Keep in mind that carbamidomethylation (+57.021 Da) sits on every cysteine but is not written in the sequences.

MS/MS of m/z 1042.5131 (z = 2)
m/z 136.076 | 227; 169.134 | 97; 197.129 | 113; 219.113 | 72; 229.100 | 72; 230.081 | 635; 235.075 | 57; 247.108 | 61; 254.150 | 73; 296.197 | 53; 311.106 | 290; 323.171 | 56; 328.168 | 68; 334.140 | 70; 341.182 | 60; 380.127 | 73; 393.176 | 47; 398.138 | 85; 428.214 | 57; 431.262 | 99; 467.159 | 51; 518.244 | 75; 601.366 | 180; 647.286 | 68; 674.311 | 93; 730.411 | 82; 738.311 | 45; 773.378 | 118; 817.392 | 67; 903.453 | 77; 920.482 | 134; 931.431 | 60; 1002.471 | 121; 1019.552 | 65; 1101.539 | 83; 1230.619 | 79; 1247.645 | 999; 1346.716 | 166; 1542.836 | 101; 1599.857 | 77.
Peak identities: 431.262 y4, 601.366 y6 +GL, 730.411 y7 +E, 920.482 y8 +W(+3.99), 1019.552 y9 +V, 1247.645 y11 +PM, 1346.716 y12 +V, 1542.836 y14 +PV, 1599.857 y15 +G, 311.106 b2 +YM(+15.99), 398.138 b3 +S, 738.311 b7, 903.453 y8-NH3, 1230.619 y11-NH3, 247.108 b2-CH4SO, 334.140 b3-CH4SO, 380.127 b3-H2O, 467.159 b4-H2O, 674.311 b7-CH4SO, 773.378 b8-CH4SO, 169.134 int PV-CO, 197.129 int PV, 229.100 int PM, 235.075 int M(+15.99)S, 254.150 int GPV, 296.197 int PVV, 328.168 int VPM, 341.182 int SGPV, 518.244 int PMVW(+3.99), 647.286 int PMVW(+3.99)E, 136.076 immonium Y
Assignment: YM(+15.99)SSGPVVPMVW(+3.99)EGLNAVK
Confidence: good, 90%
Close rivals: nothing close
Molecular formula: C93H146N22O28S2 | Backbone bonds with an ion: 11 of 18 | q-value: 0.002 | Precursor neutral mass: 2083.012 Da | Order taken from the database: Y1-M2, P6-V7, P9-M10, G14-L15, N16-K19

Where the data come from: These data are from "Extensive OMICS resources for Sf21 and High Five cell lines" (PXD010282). Species in the dataset: Spodoptera frugiperda and Trichoplusia ni. Conditions of this sample: strain: Sf21; material: cells; extract: tryptic peptides, high pH reversed-phase prefractionated; method: MaxQuant Andromeda peak list, HCD FTMS. Proteolysis was carried out with trypsin. Multiply charged fragments may be listed at their singly charged m/z, since the data were charge-deconvoluted.